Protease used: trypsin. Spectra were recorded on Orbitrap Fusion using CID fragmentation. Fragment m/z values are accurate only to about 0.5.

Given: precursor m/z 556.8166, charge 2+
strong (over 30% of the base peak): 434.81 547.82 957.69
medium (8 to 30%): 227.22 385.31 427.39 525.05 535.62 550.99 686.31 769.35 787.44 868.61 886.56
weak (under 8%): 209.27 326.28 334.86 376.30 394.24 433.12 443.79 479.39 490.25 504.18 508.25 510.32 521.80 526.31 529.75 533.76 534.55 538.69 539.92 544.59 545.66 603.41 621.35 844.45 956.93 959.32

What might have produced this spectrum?
- (tmt)-ANATVTVAH - 99%

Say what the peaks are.
mz,ion
209.27,y2-H2O
227.22,y2
326.28,y3
427.39,y4
508.25,y5-H2O
526.31,y5
547.82,parent-H2O^2+
686.31,b5
769.35,b6-H2O
787.44,b6
868.61,b7-H2O
886.56,b7
957.69,b8

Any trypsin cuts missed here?
No.